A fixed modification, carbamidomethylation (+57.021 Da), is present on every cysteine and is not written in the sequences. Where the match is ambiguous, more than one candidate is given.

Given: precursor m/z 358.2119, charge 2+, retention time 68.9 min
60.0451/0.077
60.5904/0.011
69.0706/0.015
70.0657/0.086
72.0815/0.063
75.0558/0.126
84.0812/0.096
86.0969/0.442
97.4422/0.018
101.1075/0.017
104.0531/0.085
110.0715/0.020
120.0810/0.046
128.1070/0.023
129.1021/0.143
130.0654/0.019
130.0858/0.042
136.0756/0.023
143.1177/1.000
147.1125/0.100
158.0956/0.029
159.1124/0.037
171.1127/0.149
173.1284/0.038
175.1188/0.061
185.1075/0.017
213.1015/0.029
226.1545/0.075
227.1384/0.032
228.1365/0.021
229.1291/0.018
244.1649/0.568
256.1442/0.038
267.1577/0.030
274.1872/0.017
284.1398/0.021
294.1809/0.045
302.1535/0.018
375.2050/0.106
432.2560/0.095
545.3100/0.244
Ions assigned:
y1 +K	147.11
y2 +P	244.16
y3 +M	375.21
y5 +GI	545.31
b2 +GI	171.11
b3 +G	228.14
y1-H2O	129.10
y1-NH3	130.09
y2-H2O	226.15
y2-NH3	227.14
a2	143.12
GIM internal	302.15
immonium P	70.07
immonium K-NH3	84.08
immonium L/I	86.10
immonium K	101.11
immonium M	104.05
ID: GIGIMPK (confidence 0.98)
Modifications: none
Molecular formula: C32H58N8O8S
Calculated monoisotopic mass: 714.4098 Da
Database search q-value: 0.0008
Protein match: Coronin-2A (Coro2a, Q8C0P5)
Protein positions: 321-327
Order not shown by the fragments: G1-I2

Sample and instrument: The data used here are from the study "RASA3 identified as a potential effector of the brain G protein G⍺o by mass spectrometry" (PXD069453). Biological source: Mus musculus. Recorded for this sample: material: whole brain lysate immunoprecipitate; treatment: anti-Gαo IP, GDP; dose: 100 µM nucleotide; extract: gel plug in-gel tryptic digest. The proteins had been digested by trypsin. Instrument and fragmentation method: Q Exactive Plus, HCD.